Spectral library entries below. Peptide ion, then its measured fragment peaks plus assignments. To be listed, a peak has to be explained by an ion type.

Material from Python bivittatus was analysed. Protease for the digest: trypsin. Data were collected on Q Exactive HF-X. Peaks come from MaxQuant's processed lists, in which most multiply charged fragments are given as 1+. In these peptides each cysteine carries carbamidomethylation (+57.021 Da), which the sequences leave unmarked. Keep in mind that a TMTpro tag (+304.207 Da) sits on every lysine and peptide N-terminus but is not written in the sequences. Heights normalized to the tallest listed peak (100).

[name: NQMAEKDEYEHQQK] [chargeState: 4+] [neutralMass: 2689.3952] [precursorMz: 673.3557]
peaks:
Mz:110.0716; ab:81; ann:imm(H)
Mz:136.0757; ab:18; ann:imm(Y)
Mz:305.2142; ab:27; ann:tag ion
Mz:451.3199; ab:72; ann:y1
Mz:547.3160; ab:33; ann:b2
Mz:562.3510; ab:24; ann:y2-17
Mz:579.3786; ab:66; ann:y2
Mz:678.3551; ab:20; ann:b3
Mz:689.4272; ab:25; ann:y3-18
Mz:690.4106; ab:24; ann:y3-17
Mz:707.4375; ab:43; ann:y3
Mz:844.4957; ab:56; ann:y4
Mz:1265.6400; ab:16; ann:y7
Mz:1425.7642; ab:41; ann:b7
Mz:1554.8018; ab:48; ann:b8
Mz:1717.8693; ab:34; ann:b9
Mz:1818.9176; ab:15; ann:a10
Mz:1846.9122; ab:100; ann:b10
Mz:1983.9712; ab:31; ann:b11
Mz:2112.0266; ab:25; ann:b12
Mz:2690.4004; ab:75; ann:precursor
END
Chance of being right: 99%